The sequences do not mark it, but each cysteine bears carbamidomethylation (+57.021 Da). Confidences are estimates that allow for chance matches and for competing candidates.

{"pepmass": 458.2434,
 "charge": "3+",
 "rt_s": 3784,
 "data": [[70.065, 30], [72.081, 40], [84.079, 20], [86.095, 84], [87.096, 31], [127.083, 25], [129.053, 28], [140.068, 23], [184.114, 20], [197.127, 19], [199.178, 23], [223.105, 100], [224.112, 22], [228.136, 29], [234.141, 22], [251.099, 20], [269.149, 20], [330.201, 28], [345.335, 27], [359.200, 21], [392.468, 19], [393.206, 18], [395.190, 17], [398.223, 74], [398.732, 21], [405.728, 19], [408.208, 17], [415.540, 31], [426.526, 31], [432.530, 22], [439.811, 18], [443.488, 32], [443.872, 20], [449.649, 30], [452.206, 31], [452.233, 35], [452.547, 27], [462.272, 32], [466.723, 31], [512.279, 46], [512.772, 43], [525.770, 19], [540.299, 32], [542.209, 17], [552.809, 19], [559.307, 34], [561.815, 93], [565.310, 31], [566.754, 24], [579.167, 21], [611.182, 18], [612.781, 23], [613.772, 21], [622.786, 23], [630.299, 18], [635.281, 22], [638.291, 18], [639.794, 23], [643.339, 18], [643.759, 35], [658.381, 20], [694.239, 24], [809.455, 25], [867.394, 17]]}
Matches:
1. SYVDLHVGDVIR, probability 90%
Modifications: none
Precursor error: -4.6 ppm
Matched intensity: 32%
Bonds covered: 6 of 11
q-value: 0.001
Protein: FHA domain-containing protein (L484_018146, W9RK47)
Location: 134-145
Residues the ladder does not order: D4-L5, G8-R12
Peaks accounted for:
imm V	72.081
imm L/I	86.095
a2	223.105
b2	251.099
y7 2+	398.223
precursor-H2O 3+	452.233
y9 2+	512.279
y10-H2O 2+	552.809
y5	559.307
y10 2+	561.815
y11 2+	643.339
y6	658.381

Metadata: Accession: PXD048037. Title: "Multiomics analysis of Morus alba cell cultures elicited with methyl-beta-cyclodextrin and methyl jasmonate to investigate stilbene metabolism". Taxon: Morus alba. The sample: material: suspension culture cells; extract: total protein, phenol extraction, tryptic digest. Protein digestion was performed with trypsin. Note that the data were acquired on 6550 iFunnel Q-TOF LC/MS with CID fragmentation.